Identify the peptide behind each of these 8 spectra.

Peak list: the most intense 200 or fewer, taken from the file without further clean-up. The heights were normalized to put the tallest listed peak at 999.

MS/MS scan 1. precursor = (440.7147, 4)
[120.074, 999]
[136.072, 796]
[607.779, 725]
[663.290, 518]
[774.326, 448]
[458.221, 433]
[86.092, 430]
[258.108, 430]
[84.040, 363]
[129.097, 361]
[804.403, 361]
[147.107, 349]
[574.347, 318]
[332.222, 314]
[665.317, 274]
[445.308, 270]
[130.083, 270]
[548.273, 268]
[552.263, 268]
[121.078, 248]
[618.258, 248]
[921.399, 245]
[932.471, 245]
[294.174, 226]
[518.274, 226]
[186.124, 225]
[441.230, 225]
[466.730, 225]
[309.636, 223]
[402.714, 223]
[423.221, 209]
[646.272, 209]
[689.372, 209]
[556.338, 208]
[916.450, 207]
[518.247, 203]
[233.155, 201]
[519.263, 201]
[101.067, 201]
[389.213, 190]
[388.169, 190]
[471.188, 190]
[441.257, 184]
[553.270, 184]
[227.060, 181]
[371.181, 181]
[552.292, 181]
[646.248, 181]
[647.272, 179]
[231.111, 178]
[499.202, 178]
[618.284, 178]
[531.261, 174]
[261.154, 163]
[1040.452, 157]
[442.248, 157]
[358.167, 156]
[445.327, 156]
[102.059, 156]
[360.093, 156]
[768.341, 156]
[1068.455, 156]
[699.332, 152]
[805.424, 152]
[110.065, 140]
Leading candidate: FLQEFYQDDELGKK
Match probability: 0.99
Formula: C81H118N18O26; Calculated mass: 1758.8465 Da; Taxon: Homo sapiens
Explained peaks: y1-NH3+ (130.08), imm Y (136.07), b2+ (261.15), y3+ (332.22), b3+ (389.21), y7++ (402.71), y4+ (445.31), y8-NH3++ (458.22), y8++ (466.73), b4+ (518.25), y9++ (548.27), y5-H2O+ (556.34), y5+ (574.35), b5+ (665.32), y6+ (689.37), y7+ (804.40), y8+ (932.47)

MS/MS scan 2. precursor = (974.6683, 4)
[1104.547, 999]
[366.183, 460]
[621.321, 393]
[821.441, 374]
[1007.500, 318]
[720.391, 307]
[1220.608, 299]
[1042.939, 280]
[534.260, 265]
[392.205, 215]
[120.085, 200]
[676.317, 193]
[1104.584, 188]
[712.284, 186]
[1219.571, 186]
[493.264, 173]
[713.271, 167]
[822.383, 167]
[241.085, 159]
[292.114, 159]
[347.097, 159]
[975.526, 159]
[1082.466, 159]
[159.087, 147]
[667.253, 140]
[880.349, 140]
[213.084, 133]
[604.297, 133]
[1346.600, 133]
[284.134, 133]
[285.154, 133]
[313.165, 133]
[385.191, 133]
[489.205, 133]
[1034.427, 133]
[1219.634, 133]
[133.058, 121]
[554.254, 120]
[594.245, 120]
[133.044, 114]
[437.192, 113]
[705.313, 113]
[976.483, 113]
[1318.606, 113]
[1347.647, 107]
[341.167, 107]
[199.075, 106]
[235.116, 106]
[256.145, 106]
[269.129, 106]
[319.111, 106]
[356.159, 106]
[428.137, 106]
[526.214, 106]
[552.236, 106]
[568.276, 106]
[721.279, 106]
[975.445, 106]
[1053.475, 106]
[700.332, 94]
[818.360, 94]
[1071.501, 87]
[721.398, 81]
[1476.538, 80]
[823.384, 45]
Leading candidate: ADC[Carbamidomethyl]PPGNPAPTSNHGPDATEAEEDFVDPWTVQTSSAK
Match probability: 0.90
Formula: C165H243N45O63S; Calculated mass: 3894.6915 Da; Taxon: Homo sapiens
Explained peaks: imm C(cam) (133.04), a3+ (319.11), b3+ (347.10), int(PWT) (385.19), y5+ (493.26), int(PAPTSN) (568.28), y6-NH3+ (604.30), y6+ (621.32), b7+ (712.28), y7+ (720.39), y7+ iso1 (721.40), y8+ (821.44), b9+ (880.35), y9+ (1007.50), y10+ (1104.58)

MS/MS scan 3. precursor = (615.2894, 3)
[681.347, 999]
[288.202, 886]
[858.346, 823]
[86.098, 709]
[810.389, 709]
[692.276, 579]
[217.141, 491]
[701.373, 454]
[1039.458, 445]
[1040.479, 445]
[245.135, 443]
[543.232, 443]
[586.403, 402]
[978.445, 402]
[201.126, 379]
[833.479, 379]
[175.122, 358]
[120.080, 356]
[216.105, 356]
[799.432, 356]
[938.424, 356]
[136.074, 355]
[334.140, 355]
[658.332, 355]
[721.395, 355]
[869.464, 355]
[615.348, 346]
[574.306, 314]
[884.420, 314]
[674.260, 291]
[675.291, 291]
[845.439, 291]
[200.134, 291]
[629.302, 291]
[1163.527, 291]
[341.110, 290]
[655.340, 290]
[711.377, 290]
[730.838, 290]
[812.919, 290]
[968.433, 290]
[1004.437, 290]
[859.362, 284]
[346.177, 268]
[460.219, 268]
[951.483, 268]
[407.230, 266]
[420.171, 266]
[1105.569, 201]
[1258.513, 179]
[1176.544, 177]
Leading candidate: MLSSSDAITQEFMDLR
Match probability: 0.90
Formula: C77H126N20O28S2; Calculated mass: 1842.8492 Da; Taxon: Homo sapiens
Explained peaks: imm L/I (86.10), imm F (120.08), y1+ (175.12), a2+ (217.14), b2+ (245.14), y2+ (288.20), y5+ (681.35), y6+ (810.39), y7+ (938.42), b11+ (1163.53)

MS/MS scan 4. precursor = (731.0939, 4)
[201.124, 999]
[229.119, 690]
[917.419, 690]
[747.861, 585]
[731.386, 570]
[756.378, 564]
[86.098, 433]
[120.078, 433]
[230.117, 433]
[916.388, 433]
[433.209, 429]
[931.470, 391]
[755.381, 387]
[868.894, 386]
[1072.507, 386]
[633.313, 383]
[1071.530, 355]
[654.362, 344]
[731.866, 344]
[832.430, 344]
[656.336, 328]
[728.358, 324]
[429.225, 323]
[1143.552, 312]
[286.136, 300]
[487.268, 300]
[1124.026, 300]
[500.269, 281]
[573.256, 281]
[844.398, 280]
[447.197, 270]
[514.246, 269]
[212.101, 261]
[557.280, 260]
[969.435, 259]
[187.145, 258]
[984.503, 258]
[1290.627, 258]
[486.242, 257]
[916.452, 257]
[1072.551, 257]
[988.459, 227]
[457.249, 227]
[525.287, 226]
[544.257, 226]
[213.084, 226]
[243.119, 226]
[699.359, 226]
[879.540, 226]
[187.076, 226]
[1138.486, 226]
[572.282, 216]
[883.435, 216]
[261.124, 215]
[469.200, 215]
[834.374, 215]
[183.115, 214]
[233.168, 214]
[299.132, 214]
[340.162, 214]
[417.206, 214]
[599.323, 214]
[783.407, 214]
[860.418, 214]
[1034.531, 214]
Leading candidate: DLLSTQPSETLASSDSFASTQPTHSWK
Match probability: 0.90
Formula: C126H193N33O47; Calculated mass: 2920.3727 Da; Taxon: Homo sapiens
Explained peaks: imm L/I (86.10), imm F (120.08), a2+ (201.12), b2+ (229.12), b4+ (429.23), y7-H2O++ (433.21), y4+ (557.28), b7+ (755.38), y16++ (868.89), y7+ (883.44), y17-H2O++ (916.45), y8+ (984.50), y9+ (1071.53), b10+ (1072.51), y21-NH3++ (1124.03)

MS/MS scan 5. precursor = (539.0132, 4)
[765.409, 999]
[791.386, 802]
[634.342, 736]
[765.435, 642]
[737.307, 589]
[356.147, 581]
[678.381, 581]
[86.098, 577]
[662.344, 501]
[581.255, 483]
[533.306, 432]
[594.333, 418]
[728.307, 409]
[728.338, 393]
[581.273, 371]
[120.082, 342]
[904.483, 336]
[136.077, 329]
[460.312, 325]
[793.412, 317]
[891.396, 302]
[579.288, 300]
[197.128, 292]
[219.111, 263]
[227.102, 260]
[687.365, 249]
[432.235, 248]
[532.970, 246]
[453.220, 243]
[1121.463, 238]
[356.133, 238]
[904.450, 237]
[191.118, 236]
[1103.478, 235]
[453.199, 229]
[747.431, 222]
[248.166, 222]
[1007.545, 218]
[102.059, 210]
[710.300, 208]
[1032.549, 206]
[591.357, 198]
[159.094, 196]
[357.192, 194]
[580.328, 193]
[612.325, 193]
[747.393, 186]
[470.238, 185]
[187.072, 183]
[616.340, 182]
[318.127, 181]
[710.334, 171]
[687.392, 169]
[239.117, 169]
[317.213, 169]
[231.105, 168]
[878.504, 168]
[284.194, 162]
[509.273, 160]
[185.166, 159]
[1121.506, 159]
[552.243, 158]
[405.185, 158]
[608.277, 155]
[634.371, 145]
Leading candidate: HTDVQFYTEVGEITTDLGK
Match probability: 0.90
Formula: C95H145N23O34; Calculated mass: 2152.0324 Da; Taxon: Homo sapiens
Explained peaks: imm L/I (86.10), imm F (120.08), imm Y (136.08), b2+ (239.12), y3+ (317.21), b9-H2O++ (552.24), b5+ (581.27), y6-H2O+ (616.34), y6+ (634.34), b6-H2O+ (710.33), b6+ (728.34), y7+ (747.43), b7+ (891.40), y10+ (1032.55), b9-H2O+ (1103.48), b9+ (1121.51)

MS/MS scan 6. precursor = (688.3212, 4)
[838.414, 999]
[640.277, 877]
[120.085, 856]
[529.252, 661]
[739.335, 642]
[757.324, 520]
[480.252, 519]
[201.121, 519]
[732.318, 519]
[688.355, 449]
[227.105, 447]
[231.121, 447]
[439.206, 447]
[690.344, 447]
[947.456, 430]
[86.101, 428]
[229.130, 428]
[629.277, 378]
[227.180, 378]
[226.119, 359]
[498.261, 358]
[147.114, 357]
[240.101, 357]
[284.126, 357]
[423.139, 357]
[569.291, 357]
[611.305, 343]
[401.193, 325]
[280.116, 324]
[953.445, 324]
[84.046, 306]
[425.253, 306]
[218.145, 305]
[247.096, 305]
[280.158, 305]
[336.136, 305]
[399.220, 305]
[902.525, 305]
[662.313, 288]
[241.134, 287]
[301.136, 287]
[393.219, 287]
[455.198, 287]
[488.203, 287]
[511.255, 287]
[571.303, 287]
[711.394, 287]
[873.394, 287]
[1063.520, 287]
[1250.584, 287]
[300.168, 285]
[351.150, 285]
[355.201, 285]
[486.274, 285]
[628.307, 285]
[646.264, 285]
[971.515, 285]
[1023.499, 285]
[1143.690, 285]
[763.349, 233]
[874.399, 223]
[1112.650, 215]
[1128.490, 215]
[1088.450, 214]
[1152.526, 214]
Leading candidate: IDATQVEVNPFGETPEGQVVC[Carbamidomethyl]FDAK
Match probability: 0.90
Formula: C120H184N30O42S; Calculated mass: 2749.2905 Da; Taxon: Homo sapiens
Explained peaks: imm E-H2O (84.05), y1+ (147.11), a2+ (201.12), int(PEG) (284.13), y4+ (480.25), b5-H2O+ (511.26), b5+ (529.25), b6-NH3+ (611.31), y5+ (640.28), y6+ (739.34), y7+ (838.41), b9-NH3+ (953.45), y9+ (1023.50), y10+ (1152.53)

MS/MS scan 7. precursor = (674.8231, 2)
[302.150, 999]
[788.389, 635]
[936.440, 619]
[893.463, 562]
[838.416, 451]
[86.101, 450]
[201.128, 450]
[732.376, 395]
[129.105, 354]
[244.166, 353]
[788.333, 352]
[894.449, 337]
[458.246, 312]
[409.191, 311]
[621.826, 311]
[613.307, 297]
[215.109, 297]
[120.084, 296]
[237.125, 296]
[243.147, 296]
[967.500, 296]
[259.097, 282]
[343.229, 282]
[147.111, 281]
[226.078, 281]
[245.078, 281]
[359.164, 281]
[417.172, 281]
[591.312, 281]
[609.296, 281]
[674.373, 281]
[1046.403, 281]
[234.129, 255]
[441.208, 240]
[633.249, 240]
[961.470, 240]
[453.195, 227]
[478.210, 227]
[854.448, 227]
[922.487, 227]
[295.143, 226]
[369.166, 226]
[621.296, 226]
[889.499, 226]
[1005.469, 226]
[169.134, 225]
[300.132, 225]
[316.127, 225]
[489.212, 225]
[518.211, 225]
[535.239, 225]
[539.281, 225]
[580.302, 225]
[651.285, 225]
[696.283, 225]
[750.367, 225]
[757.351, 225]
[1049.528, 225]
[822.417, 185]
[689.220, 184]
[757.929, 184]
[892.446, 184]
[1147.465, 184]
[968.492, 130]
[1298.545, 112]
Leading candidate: GNQLWEYDPVK
Match probability: 0.90
Formula: C62H89N15O19; Calculated mass: 1347.6459 Da; Taxon: Homo sapiens
Explained peaks: y1+ (147.11), b3+ (300.13), y3+ (343.23), y9-H2O++ (580.30), y6+ (750.37), y7+ (936.44), y8+ (1049.53)

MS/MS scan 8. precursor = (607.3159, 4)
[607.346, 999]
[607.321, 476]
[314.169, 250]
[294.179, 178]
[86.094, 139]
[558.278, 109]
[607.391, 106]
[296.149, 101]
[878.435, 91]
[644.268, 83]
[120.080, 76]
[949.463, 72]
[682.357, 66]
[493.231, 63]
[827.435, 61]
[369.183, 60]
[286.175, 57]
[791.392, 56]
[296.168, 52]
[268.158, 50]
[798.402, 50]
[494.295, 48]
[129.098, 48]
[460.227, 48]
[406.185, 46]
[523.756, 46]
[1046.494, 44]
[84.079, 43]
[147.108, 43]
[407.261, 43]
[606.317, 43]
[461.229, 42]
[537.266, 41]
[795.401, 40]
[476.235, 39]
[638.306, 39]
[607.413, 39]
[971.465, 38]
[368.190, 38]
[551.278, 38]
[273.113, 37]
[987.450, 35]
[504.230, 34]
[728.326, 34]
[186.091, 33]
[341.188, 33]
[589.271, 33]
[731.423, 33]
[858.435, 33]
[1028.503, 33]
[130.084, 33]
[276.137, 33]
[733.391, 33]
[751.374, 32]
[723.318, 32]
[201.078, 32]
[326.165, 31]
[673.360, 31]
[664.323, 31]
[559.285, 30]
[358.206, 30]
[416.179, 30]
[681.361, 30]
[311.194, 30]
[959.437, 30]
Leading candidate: QGSLINSLKPSGPTPASGQLSSGDK
Match probability: 0.90
Formula: C102H172N30O38; Calculated mass: 2425.2449 Da; Taxon: Homo sapiens
Explained peaks: imm L/I (86.09), y1-NH3+ (130.08), b2+ (186.09), b4-H2O+ (368.19), b4-NH3+ (369.18), y5+ (493.23), y11++ (523.76), int(PSGPTP) (537.27), y6-NH3+ (589.27), precursor++++ (607.32), b7-H2O+ (682.36), y8+ (791.39), y17-H2O++ (798.40), y9+ (878.44), y10+ (949.46), y11-H2O+ (1028.50), y11+ (1046.49)

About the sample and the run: Sample from Homo sapiens. Proteolysis was carried out with trypsin. Recorded on TripleTOF 5600.